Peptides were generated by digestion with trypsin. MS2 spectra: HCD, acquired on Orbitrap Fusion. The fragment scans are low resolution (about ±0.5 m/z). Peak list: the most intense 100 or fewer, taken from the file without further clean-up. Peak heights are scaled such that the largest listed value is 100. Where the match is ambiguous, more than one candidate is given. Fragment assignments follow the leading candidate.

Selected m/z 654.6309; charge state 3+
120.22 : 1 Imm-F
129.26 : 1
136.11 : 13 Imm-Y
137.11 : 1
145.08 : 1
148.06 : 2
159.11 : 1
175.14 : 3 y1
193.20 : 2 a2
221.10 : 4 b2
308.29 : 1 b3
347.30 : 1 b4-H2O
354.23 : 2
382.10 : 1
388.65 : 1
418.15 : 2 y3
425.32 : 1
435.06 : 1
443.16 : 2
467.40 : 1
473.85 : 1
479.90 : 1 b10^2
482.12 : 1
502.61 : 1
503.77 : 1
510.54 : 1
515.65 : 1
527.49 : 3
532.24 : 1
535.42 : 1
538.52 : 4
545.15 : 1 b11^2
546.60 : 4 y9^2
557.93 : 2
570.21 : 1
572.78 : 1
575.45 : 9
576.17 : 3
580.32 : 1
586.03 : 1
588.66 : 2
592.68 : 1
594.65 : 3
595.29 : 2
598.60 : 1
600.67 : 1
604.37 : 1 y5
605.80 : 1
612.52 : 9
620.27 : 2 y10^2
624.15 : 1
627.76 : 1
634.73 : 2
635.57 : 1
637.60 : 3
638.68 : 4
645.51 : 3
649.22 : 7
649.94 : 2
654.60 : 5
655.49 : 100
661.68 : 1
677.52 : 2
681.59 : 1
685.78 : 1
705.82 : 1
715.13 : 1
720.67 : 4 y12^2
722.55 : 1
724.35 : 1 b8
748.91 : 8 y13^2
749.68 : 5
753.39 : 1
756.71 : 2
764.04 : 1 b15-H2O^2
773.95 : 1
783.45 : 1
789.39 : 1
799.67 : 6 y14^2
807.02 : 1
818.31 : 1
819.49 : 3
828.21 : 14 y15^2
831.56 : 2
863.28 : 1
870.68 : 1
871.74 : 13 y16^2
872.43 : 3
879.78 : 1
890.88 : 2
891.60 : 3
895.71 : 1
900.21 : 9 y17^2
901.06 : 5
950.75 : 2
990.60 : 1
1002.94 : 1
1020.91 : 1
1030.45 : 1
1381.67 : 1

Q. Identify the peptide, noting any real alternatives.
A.
#1 YGSGTGSNFSMLRGENER: 99%

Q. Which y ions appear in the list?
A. y1, y3, y5, y9, y10, y12, y13, y14, y15, y16 and y17.

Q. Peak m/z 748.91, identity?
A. The annotation at m/z 748.91 is y13^2, which stands for the last 13 residues (GSNFSMLRGENER), charge 2+.